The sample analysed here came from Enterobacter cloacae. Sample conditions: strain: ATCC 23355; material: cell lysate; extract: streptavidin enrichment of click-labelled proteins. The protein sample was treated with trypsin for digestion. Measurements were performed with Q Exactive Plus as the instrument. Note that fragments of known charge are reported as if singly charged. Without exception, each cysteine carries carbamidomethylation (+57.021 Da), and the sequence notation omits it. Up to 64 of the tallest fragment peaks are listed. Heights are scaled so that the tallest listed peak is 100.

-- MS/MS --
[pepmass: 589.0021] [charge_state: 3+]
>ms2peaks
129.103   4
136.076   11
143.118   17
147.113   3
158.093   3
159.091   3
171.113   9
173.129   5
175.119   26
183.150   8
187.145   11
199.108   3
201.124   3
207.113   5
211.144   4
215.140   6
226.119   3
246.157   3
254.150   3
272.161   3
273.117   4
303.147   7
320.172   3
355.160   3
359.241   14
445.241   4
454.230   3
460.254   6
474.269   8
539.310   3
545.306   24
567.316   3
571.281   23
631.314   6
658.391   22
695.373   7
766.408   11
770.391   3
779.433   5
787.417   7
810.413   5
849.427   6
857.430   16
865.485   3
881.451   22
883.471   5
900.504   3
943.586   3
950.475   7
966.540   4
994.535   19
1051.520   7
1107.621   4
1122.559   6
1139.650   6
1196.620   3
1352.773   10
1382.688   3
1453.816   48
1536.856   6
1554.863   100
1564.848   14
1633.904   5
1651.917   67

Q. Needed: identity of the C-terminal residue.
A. R = arginine.

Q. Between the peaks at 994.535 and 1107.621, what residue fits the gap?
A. The spacing of 113.086 matches leucine or isoleucine (L/I), whose residue mass is 113.084.

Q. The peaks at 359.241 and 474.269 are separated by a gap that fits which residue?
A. Difference 115.028, in line with aspartate (D) (residue mass 115.027).

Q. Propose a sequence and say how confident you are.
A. LPTTGRPEAAILADIAR, probability 0.99

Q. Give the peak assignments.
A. y1 (175.119); y2 (246.157); y3 (359.241); y4 (474.269); y5 (545.306); y6 (658.391); y11 (1139.650); y13 (1352.773); y14 (1453.816); y15 (1554.863); y16 (1651.917); b2 (211.144); b10 (994.535); b11 (1107.621); y1-17 (158.093); y15-18 (1536.856); y16-18 (1633.904); b14-17^2 (695.373); a2 (183.150); a10 (966.540); int PT-28 (171.113); int PT (199.108)